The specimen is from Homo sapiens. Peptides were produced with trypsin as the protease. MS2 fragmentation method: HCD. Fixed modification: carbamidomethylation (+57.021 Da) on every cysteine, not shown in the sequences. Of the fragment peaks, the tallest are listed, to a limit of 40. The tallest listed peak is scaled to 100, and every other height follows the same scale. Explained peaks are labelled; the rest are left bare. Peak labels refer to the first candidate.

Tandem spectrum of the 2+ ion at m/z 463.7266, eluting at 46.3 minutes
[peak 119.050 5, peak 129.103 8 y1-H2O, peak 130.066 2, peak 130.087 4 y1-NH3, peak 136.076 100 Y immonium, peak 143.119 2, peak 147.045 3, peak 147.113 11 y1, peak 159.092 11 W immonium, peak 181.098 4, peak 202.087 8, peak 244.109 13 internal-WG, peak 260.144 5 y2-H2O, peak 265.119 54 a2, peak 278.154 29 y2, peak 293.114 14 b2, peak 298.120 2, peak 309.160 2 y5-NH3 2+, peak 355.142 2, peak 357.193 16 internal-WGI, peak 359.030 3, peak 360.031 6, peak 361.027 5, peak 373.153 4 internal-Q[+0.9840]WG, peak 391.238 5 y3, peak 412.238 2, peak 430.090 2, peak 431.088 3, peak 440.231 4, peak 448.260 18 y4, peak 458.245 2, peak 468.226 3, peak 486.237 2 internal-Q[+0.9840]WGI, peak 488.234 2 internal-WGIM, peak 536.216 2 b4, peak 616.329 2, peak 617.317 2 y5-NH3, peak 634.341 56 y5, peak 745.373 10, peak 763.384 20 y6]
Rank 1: YQ[+0.9840]WGIMK
Assignment confidence: almost certain, 99%
Other possibilities: -
Mods: deamidation on Q2; Chemical formula: C44H63N9O11S; Share of listed intensity explained: 84%; Bonds covered: 6 of 6; Protein: Leucine--tRNA ligase, cytoplasmic (LARS1, Q9P2J5); Precursor neutral mass: 925.439 Da; Order taken from the database: none